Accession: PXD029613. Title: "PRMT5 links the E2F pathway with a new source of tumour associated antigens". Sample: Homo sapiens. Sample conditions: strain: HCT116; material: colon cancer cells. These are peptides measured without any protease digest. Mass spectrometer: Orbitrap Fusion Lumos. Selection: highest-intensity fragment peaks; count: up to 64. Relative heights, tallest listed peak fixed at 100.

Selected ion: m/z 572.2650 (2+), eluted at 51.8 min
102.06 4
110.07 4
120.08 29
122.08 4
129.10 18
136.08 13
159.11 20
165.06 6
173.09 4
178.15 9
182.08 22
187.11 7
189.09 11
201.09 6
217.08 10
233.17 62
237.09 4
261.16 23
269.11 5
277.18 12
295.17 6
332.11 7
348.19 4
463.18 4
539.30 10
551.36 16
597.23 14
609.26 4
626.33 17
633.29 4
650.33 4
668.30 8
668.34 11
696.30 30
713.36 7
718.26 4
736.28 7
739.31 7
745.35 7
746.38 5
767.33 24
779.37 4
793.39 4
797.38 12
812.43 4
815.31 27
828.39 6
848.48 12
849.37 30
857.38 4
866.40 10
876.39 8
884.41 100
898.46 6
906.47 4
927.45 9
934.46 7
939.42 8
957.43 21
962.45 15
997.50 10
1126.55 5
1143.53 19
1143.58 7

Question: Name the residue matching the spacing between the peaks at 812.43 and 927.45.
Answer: That is a gap of 115.02, so it matches aspartate (D) (residue mass 115.03).

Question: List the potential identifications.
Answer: {"SEDLM(+15.99)KELY": "95%"}

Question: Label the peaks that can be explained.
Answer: 849.37 = b7; 182.08 = y1; 1143.53 = prec; 962.45 = b8; 136.08 = imm Y; 189.09 = a2; 217.08 = b2; 927.45 = y7; 934.46 = a8; 332.11 = b3; 295.17 = y2; 898.46 = b8-CH4SO; 812.43 = y6; 102.06 = imm E

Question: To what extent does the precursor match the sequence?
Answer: The theoretical value, m/z 572.2655, yields a relative error of -1.0 ppm.

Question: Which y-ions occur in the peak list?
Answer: y1, y2, y6 and y7.